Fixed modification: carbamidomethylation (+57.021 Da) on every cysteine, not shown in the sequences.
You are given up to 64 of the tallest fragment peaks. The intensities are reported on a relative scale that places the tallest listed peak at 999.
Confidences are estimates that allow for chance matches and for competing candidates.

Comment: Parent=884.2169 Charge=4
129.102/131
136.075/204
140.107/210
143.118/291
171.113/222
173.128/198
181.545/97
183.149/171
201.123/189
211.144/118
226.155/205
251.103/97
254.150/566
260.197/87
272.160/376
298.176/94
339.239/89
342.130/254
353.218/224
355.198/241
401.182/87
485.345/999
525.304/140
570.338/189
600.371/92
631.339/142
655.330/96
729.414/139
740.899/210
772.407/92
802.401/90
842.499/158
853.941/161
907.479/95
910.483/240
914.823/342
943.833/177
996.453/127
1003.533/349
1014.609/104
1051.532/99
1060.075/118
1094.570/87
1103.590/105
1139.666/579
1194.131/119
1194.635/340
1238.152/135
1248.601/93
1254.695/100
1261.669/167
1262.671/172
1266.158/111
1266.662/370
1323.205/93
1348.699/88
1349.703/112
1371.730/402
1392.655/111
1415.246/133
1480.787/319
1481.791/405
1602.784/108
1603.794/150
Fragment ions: y2 +IK (260.20) | y4 +PK (485.35) | y5 +D (600.37) | y6 +E (729.41) | y7 +L (842.50) | y10 +PSL (1139.67) | y10++ (570.34) | y11 +D (1254.70) | y13 +PE (1480.79) | y13++ (740.90) | y20++ (1194.13) | y22++ +GS (1266.16) | b2 +GI (171.11) | b3 +T (272.16) | y1-H2O (129.10) | b3-H2O (254.15) | b4-H2O (353.22) | b6-H2O (525.30) | a2 (143.12) | internal TV-CO (173.13) | internal PL-CO (183.15) | internal TV (201.12) | internal PL (211.14) | internal PK (226.16) | internal YS (251.10) | internal SPL (298.18) | internal PKI (339.24) | internal PED (342.13) | internal SPLG (355.20) | internal PSLLED (655.33) | immonium Y (136.08) | y13 iso1 (1481.79)
Proposed peptide: GITVTAYSPLGSPDRPWAK(prop)PEDPSLLEDPKIK
Probability: 0.25
Not ruled out: other - 0.75
Neutral mass: 3532.838 Da

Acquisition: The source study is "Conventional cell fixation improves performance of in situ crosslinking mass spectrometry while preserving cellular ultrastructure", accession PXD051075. Species listed for the study: Escherichia coli and Homo sapiens. Conditions of this sample: strain: A549; material: cells; treatment: 4% formaldehyde fixation; dose: 1 mM labeling reagent; time: 30 min labeling; medium: Ham's F-12K with 10% FBS. Proteolysis: trypsin. The fragmentation method was HCD, and the measurements were made on Orbitrap Eclipse.